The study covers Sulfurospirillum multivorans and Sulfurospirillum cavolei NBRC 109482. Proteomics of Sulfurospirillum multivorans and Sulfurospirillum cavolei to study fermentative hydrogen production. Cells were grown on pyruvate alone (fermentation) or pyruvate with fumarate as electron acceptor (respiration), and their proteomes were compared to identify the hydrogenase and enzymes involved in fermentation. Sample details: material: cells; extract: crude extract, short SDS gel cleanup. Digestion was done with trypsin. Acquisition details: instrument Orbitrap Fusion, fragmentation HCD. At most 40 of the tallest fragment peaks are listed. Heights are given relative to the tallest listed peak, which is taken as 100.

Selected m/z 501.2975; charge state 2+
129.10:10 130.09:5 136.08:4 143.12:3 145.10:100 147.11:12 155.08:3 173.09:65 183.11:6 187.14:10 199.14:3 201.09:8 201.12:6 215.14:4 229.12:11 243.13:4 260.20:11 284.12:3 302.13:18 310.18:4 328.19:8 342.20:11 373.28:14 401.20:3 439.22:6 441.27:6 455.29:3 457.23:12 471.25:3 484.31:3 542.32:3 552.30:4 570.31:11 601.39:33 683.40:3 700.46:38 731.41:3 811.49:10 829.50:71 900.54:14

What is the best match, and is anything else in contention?
1. TAEVVELLK [almost certain]

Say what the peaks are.
147.11 = y1 | 260.20 = y2 | 373.28 = y3 | 601.39 = y5 | 700.46 = y6 | 829.50 = y7 | 900.54 = y8 | 173.09 = b2 | 302.13 = b3 | 401.20 = b4 | 129.10 = y1-18 | 130.09 = y1-17 | 484.31 = y4-18 | 811.49 = y7-18 | 155.08 = b2-18 | 284.12 = b3-18 | 145.10 = a2 | 199.14 = internal VV | 201.09 = internal AE | 201.12 = internal EV-28 | 215.14 = internal EL-28 | 229.12 = internal EV | 243.13 = internal EL | 310.18 = internal EVV-18 | 328.19 = internal EVV | 342.20 = internal VEL | 441.27 = internal VVEL | 455.29 = internal VELL | 457.23 = internal EVVE